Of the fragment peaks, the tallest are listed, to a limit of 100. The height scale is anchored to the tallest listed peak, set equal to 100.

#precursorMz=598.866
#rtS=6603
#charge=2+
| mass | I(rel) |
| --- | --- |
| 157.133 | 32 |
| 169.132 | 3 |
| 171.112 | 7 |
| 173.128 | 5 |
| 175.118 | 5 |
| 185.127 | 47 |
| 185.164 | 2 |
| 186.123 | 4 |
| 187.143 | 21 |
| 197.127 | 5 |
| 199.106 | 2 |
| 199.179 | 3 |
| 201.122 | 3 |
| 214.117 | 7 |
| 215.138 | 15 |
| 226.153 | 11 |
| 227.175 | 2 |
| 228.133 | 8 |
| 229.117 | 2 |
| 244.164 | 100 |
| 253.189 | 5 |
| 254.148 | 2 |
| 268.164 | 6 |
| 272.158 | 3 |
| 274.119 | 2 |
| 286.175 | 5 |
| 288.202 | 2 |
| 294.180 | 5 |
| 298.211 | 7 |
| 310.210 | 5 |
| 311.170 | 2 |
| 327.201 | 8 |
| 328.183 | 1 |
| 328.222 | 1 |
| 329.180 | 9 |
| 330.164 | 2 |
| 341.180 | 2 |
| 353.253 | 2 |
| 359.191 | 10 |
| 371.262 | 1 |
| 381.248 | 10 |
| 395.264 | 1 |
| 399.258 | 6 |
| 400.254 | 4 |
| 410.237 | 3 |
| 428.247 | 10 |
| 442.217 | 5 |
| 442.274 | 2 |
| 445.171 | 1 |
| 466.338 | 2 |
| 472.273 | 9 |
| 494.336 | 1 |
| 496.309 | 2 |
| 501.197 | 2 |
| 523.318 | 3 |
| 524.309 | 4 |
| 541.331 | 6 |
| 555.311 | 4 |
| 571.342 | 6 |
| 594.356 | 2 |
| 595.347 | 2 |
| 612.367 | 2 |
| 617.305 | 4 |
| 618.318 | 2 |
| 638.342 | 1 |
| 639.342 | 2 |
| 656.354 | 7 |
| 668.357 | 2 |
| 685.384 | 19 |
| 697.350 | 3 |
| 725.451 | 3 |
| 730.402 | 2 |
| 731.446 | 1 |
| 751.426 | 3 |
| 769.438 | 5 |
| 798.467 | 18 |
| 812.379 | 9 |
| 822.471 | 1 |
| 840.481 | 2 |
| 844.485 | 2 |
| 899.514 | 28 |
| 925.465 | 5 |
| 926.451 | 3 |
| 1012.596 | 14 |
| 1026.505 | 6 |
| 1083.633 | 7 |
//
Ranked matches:
- LALTLNVIDPK (very strong)
PTMs: none; Formula: C55H97N13O16; Explained intensity: 73%; Backbone bonds with an ion: 9 of 10; Order not fixed by the main ion series: P10-K11
Explained peaks: a2 at 157.133 | b2 at 185.127 | internal NV-CO at 186.123 | internal LT-CO at 187.143 | internal LT-H2O at 197.127 | internal ID-CO at 201.122 | internal NV at 214.117 | internal LT at 215.138 | y2-H2O at 226.153 | internal LN at 228.133 | internal ID at 229.117 | y2 at 244.164 | y5²⁺ at 286.175 | b3 at 298.211 | internal LTL-H2O at 310.210 | internal TLN-H2O at 311.170 | internal LNV at 327.201 | internal VID at 328.183 | internal LTL at 328.222 | internal TLN at 329.180 | y3-H2O at 341.180 | y3 at 359.191 | a4 at 371.262 | b4-H2O at 381.248 | b4 at 399.258 | internal TLNV at 428.247 | y4 at 472.273 | b5-H2O at 494.336 | y5 at 571.342 | y6-NH3 at 668.357 | y6 at 685.384 | b7 at 725.451 | y7 at 798.467 | y8 at 899.514 | y9 at 1012.596 | y10 at 1083.633

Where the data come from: Digestion of the proteins employed trypsin. Mass spectrometer used: Q Exactive.